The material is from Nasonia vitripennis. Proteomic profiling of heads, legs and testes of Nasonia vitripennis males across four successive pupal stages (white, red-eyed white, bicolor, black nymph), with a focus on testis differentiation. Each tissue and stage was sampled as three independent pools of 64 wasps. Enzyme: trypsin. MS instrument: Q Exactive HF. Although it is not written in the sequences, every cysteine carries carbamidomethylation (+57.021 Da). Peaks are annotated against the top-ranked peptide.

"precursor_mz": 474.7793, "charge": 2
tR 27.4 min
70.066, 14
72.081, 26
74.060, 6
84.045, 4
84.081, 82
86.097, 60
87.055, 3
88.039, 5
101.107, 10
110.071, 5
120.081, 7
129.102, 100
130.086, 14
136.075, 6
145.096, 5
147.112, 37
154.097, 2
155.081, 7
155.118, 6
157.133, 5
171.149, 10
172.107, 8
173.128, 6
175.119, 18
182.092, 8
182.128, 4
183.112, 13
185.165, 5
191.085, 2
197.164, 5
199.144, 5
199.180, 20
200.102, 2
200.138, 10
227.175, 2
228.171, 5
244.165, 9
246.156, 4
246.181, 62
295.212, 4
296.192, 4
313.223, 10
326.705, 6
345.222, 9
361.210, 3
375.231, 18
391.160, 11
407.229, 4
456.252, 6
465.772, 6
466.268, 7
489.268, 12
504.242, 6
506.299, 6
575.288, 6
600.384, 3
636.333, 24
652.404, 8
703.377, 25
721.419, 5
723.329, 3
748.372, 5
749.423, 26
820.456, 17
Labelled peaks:
147.112 y1
246.181 y2
361.210 y3
489.268 y5
636.333 y6
749.423 y7
820.456 y8
200.138 b2
313.223 b3
703.377 b7
129.102 y1-H2O
130.086 y1-NH3
228.171 y2-H2O
182.128 b2-H2O
183.112 b2-NH3
295.212 b3-H2O
296.192 b3-NH3
101.107 a1
465.772 p-H2O(2+)
466.268 p-NH3(2+)
391.160 int FGAD
72.081 imm(V)
84.081 imm(K-NH3)
86.097 imm(L/I)
88.039 imm(D)
120.081 imm(F)
Sequence: KAIFGADVK
Estimated confidence: 99%
Modified residues: none | Bond coverage: 7 of 8 | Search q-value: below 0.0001 | Observed mass: 947.544 Da | Residues whose order the peaks leave open: G5-A6